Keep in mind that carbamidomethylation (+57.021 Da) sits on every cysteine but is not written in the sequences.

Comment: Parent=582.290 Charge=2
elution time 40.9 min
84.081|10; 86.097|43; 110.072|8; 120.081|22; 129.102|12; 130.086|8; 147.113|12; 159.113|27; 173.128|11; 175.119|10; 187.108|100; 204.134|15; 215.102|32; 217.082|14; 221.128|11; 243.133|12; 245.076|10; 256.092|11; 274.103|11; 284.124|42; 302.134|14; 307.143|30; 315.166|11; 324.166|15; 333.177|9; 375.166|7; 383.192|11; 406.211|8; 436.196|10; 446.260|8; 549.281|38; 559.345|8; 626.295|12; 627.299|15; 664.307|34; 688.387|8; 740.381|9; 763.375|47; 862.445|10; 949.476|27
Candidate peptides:
#1 DVSVVDLTCR (99%)
Calculated mass: 1162.5652 Da | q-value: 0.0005 | Measured neutral mass: 1162.565 Da | Peptide ends: one end was not made by the enzyme | Order taken from the database: D1-V2, T8-C9
Ions assigned: 86.097 imm L/I; 175.119 y1; 187.108 a2; 215.102 b2; 284.124 b3-H2O; 302.134 b3; 375.166 internal-LTC; 383.192 b4-H2O; 436.196 y3; 549.281 y4; 664.307 y5; 763.375 y6; 862.445 y7; 949.476 y8

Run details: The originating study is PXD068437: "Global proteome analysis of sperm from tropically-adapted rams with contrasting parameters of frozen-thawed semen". The sample was obtained from Ovis aries. Label-free shotgun proteomics of sperm from tropically adapted hair rams classified as high or low semen freezability based on the loss of post-thaw motility. Each ram contributed two pooled sperm samples, from odd- and even-numbered collection days, each run in technical duplicate. The aim was to find proteins linked to sperm cryotolerance. The sample was digested using trypsin. Spectra were acquired on Q Exactive Plus.